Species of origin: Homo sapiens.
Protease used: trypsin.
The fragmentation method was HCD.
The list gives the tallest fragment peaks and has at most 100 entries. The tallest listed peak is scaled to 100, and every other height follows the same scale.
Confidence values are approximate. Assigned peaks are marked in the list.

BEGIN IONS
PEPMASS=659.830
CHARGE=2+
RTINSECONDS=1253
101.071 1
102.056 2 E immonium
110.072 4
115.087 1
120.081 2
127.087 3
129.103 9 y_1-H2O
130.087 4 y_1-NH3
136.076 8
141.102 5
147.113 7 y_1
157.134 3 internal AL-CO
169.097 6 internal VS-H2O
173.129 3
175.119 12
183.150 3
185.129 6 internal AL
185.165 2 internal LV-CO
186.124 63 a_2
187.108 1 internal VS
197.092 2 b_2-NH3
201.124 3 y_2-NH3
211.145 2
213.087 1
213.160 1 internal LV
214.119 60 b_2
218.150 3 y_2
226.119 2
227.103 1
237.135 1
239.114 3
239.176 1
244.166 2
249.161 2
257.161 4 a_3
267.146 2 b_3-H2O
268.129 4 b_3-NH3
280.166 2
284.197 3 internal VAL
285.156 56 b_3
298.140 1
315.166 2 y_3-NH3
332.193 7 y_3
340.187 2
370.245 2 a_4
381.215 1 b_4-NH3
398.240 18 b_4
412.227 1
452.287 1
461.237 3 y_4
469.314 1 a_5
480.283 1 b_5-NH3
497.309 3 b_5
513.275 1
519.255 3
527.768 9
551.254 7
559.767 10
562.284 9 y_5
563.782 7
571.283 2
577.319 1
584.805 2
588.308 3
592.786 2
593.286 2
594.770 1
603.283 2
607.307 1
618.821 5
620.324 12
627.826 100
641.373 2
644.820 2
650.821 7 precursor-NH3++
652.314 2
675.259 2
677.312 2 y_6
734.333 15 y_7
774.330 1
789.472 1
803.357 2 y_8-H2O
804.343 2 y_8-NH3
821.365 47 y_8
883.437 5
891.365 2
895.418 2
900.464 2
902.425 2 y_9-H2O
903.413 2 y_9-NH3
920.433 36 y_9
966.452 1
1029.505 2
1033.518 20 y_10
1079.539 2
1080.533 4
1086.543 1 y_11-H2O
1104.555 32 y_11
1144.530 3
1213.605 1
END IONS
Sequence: NVALVSGDTENAK isolated at M+1 (90%)
Chemical formula: C54H92N16O22 | Monoisotopic mass: 1316.6572 Da | Intensity explained: 63% | Cleavages seen: 11 of 12 | Measured neutral mass: 1317.645 Da (M+1 peak) | Order not shown by the fragments: N1-V2